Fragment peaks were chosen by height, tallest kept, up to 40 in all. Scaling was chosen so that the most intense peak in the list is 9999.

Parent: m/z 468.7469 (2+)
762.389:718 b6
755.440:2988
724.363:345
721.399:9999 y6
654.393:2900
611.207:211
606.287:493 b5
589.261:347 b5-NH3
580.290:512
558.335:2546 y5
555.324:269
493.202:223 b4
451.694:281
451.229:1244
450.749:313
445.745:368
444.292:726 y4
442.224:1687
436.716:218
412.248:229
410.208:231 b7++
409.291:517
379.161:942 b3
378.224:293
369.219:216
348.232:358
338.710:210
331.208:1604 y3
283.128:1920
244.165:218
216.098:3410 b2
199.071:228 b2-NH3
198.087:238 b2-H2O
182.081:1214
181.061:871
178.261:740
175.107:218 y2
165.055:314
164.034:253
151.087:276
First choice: SQYNIRGV, very high, 99%
Modifications: none
Chemical formula: C40H65N13O13
Theoretical neutral mass: 935.4825 Da
Precursor mass error: -3.4 ppm
Share of listed intensity explained: 54%
Backbone bonds with an ion: 6 of 7
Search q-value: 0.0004
Protein: NEDD8-activating enzyme E1 catalytic subunit (UBA3, Q8TBC4)
Position in protein: 290-297
Neutral mass: 935.479 Da
Residues whose order the peaks leave open: S1-Q2

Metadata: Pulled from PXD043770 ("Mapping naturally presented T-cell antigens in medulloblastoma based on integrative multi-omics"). The sample originates from Homo sapiens. The sample: material: brain tumor tissue; clinical group: medulloblastoma; extract: HLA class I immunoprecipitation (W6/32). Data were acquired on peptides that had not been treated with a protease. Note that the data were acquired on Orbitrap Fusion Lumos with CID fragmentation.